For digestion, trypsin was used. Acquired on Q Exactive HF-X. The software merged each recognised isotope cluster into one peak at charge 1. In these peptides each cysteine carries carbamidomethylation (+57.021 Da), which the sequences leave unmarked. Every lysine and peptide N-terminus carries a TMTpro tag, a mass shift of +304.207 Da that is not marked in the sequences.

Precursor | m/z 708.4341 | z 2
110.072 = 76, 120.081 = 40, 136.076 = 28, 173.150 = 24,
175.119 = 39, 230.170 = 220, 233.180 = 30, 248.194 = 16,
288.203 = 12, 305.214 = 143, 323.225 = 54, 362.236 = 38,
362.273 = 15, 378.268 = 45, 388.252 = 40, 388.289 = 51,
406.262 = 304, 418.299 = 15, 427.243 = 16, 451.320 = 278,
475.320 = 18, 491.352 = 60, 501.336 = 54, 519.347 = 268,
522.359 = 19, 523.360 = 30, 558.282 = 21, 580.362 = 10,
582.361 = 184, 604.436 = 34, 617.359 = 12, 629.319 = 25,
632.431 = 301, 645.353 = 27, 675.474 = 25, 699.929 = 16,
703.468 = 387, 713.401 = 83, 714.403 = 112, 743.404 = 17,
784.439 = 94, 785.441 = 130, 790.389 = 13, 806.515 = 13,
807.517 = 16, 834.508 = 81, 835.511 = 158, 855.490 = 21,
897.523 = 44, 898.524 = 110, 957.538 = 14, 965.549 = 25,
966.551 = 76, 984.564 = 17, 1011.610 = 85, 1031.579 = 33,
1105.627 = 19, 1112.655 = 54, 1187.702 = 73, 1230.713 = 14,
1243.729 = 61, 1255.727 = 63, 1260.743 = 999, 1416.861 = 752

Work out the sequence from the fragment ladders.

Precursor: m/z 708.4341; charge: 2+; neutral mass: 1414.854 Da.

The y series is read from the C-terminus and starts from water plus a proton (19.018):
y1 451.320: +432.302 = K(+304.21)
y2 582.361: +131.041 = M
y3 713.401: +131.040 = M
y4 784.439: +71.038 = A
y5 897.523: +113.084 = L/I
Spacing between the final y ion and MH+: 518.34 = a gap, perhaps L/I + T, after taking off the terminal +304.21

b series, N-terminal residue first, counted from a proton (1.007):
b1 406.262: +405.255 = T with the terminal +304.21
b2 519.347: +113.085 = L/I
b3 632.431: +113.084 = L/I
b4 703.468: +71.037 = A
b5 834.508: +131.040 = M
b6 965.549: +131.041 = M
Spacing between the final b ion and MH+ minus water: 432.30 = K(+304.21)

The spectrum is assigned to TILAMMK, calculated mass 1414.854 Da. The steps do not tell L from I, so the letters chosen there are not shown by the ladders.

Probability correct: 99%
Assignments:
intact tag 305.214
a1 378.268
b1 406.262
y1 451.320
a2 491.352
b2-H2O 501.336
b2 519.347
y2 582.361
a3 604.436
b3 632.431
a4 675.474
b4 703.468
y3 713.401
y4 784.439
a5 806.515
b5 834.508
y5 897.523
b6 965.549